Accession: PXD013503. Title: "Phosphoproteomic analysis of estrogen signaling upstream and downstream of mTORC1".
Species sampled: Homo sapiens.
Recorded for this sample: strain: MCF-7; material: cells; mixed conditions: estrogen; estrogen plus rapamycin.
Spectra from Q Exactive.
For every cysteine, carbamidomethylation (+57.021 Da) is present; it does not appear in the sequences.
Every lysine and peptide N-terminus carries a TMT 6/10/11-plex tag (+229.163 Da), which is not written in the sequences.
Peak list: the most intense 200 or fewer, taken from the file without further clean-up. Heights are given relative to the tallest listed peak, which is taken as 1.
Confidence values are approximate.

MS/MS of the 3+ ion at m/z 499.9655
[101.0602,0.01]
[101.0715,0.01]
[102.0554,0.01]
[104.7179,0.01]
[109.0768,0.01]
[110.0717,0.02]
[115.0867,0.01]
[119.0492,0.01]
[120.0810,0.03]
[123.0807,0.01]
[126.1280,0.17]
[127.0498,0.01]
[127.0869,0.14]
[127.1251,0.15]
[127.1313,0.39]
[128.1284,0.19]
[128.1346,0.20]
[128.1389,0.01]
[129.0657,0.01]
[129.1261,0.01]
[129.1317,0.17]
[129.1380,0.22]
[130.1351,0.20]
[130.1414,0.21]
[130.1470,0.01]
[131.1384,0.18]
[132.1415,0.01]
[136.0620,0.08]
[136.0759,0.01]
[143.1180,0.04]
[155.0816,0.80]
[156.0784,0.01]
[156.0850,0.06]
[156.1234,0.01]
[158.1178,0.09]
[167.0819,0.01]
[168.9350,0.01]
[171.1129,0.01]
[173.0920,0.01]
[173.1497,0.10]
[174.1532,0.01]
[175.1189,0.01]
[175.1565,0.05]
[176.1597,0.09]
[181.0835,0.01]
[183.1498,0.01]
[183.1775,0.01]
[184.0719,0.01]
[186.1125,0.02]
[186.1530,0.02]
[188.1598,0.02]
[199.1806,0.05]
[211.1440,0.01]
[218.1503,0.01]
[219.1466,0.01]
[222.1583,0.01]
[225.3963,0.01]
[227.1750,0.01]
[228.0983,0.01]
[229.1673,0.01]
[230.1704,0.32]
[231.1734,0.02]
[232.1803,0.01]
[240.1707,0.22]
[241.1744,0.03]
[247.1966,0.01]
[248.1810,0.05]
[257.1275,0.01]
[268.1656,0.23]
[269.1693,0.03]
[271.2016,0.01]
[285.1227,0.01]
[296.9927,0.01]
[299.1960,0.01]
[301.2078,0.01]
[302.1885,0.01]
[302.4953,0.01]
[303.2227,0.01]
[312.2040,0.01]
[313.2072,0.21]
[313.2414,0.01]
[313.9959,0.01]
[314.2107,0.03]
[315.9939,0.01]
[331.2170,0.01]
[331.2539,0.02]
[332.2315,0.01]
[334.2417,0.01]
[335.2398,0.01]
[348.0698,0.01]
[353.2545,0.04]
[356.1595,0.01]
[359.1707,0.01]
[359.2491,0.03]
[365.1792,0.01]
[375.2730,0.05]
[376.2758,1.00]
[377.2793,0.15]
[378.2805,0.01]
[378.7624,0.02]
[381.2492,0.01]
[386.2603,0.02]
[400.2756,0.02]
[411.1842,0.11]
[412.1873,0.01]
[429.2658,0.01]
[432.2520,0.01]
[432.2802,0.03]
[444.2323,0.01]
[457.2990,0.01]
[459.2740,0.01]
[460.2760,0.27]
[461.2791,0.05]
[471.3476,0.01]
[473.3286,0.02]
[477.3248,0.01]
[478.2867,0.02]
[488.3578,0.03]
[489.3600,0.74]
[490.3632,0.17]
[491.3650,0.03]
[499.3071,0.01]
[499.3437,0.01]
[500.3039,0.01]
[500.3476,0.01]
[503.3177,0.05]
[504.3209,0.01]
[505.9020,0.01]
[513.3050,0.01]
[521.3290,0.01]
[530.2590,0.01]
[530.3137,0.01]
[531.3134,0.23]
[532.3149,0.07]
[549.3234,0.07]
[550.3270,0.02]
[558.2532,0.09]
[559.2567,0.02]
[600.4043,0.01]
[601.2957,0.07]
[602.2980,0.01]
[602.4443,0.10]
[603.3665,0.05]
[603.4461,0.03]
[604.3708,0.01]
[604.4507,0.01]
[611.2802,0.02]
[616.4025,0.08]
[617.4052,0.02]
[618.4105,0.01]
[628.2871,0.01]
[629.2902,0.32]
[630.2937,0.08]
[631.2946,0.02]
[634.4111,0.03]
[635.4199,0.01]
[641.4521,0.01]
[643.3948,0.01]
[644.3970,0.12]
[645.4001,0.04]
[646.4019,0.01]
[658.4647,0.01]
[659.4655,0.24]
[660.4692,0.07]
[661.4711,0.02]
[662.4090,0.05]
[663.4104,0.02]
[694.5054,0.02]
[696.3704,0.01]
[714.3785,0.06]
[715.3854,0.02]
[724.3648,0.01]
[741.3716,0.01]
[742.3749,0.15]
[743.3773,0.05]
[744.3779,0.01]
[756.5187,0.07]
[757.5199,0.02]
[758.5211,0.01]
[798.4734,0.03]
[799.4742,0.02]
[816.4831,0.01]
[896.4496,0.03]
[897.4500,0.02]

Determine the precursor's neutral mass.
1496.875 Da, from (m/z − 1.00728) × 3.

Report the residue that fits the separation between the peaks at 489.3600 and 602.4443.
The difference is 113.0843, which corresponds to leucine or isoleucine (L/I), residue mass 113.0841.

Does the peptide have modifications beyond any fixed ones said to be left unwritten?
Yes (phosphorylation on T1).

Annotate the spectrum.
376.2758 is y1 +K, 489.3600 is y2 +I, 602.4443 is y3 +I, 659.4655 is y4 +G, 756.5187 is y5 +P, 378.7624 is y5(2+), 411.1842 is b1 +T[Phospho], 558.2532 is b2 +F, 629.2902 is b3 +A, 742.3749 is b4 +L, 896.4496 is b6 +PG, 359.2491 is y1-NH3, 471.3476 is y2-H2O, 641.4521 is y4-H2O, 460.2760 is b2-H3PO4, 531.3134 is b3-H3PO4, 611.2802 is b3-H2O, 644.3970 is b4-H3PO4, 724.3648 is b4-H2O, 798.4734 is b6-H3PO4, 530.2590 is a2, 601.2957 is a3, 714.3785 is a4, 127.0869 is PG-CO internal, 143.1180 is GI-CO internal, 155.0816 is PG internal, 171.1129 is GI internal, 183.1498 is LP-CO internal, 199.1806 is II-CO internal, 211.1440 is LP internal, 227.1750 is II internal, 268.1656 is LPG internal, 381.2492 is LPGI internal, 120.0810 is imm F, 230.1704 is whole tag, 126.1280 is reporter, 127.1251 is reporter, 127.1313 is reporter, 128.1284 is reporter, 128.1346 is reporter, 128.1389 is reporter, 129.1261 is reporter, 129.1317 is reporter, 129.1380 is reporter, 130.1351 is reporter, 130.1414 is reporter, 130.1470 is reporter, 131.1384 is reporter, 132.1415 is reporter 13C, 156.0850 is PG internal 13C, 231.1734 is whole tag 13C, 232.1803 is whole tag 13C2, 269.1693 is LPG internal 13C, 377.2793 is y1 13C, 378.2805 is y1 13C2, 412.1873 is b1 13C, 461.2791 is b2-H3PO4 13C, 490.3632 is y2 13C, 491.3650 is y2 13C2, 532.3149 is b3-H3PO4 13C, 559.2567 is b2 13C, 602.2980 is a3 13C, 603.4461 is y3 13C, 604.4507 is y3 13C2, 630.2937 is b3 13C, 631.2946 is b3 13C2, 645.4001 is b4-H3PO4 13C, 646.4019 is b4-H3PO4 13C2, 660.4692 is y4 13C, 661.4711 is y4 13C2, 715.3854 is a4 13C, 743.3773 is b4 13C, 744.3779 is b4 13C2, 757.5199 is y5 13C, 758.5211 is y5 13C2, 799.4742 is b6-H3PO4 13C, 897.4500 is b6 13C

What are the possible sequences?
T[Phospho]FALPGIIK
Posterior probability: 0.99

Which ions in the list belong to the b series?
b1, b2, b3, b4 and b6.

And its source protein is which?
F-BAR domain only protein 2 (FCHO2, Q0JRZ9), residues 289 to 297.